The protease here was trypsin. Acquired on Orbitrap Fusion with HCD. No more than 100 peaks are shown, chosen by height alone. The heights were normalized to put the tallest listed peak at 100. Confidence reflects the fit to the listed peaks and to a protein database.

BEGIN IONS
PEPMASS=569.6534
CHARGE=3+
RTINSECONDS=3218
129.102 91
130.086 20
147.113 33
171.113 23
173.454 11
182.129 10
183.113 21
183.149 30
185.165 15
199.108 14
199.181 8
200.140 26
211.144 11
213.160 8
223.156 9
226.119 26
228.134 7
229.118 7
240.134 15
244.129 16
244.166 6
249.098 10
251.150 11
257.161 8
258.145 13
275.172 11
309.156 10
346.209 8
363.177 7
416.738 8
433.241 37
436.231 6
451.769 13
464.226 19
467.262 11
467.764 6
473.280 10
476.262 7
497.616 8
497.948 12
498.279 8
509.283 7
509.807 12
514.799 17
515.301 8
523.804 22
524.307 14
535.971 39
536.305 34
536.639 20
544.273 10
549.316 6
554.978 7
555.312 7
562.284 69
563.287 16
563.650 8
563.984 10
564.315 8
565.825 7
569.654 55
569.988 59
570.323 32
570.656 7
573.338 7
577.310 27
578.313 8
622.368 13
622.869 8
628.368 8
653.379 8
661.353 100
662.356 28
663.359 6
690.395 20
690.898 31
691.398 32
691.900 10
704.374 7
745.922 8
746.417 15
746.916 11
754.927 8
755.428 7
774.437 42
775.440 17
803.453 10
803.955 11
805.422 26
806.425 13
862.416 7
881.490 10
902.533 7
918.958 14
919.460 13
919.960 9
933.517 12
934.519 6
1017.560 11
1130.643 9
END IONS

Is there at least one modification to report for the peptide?
None to report.

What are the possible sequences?
TPQHIIDKLVESAQK
Confidence: very strong
Other candidates: none in contention

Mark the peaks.
mz,ion
661.35,y6
129.10,y1-H2O
562.28,y5
569.99,precursor³⁺ 13C
569.65,precursor³⁺
774.44,y7
535.97,y14³⁺
433.24,y4
536.31,y14³⁺ 13C
147.11,y1
691.40,y12²⁺ 13C
570.32,precursor³⁺ 13C2
690.90,y12²⁺
662.36,y6 13C
577.31,b5
805.42,b7
226.12,int. PQ
171.11,a2
523.80,b9²⁺
130.09,y1-NH3
536.64,y14³⁺ 13C2
690.40,b6
464.23,b4
775.44,y7 13C
514.80,b9-H2O²⁺
563.29,y5 13C
244.13,int. DK
746.42,y13-NH3²⁺
185.17,int. LV-CO
199.11,b2
524.31,b9²⁺ 13C
451.77,y8²⁺
806.43,b7 13C
258.15,y2-NH3
622.37,y11²⁺
933.52,b8
467.26,b8²⁺
746.92,y13-NH3²⁺ 13C
1017.56,y9
251.15,int. HI
803.96,y14²⁺ 13C
275.17,y2
803.45,y14²⁺
691.90,y12²⁺ 13C2
544.27,y5-H2O
309.16,b3-H2O
563.98,precursor-NH3³⁺
1130.64,y10
223.16,int. HI-CO
346.21,y3
213.16,int. LV
745.92,y13-H2O²⁺
754.93,y13²⁺
622.87,y11²⁺ 13C
578.31,b5 13C
563.65,precursor-H2O³⁺
515.30,b9-H2O²⁺ 13C
257.16,y2-H2O
564.32,precursor-NH3³⁺ 13C
476.26,int. PQHI
704.37,int. PQHIID
570.66,precursor³⁺ 13C3
363.18,int. PQH
755.43,y13²⁺ 13C
509.28,y9²⁺
565.83,y10²⁺
229.12,int. ID
902.53,y8
573.34,b10²⁺
663.36,y6 13C2
934.52,b8 13C
467.76,b8²⁺ 13C
549.32,a5
436.23,a4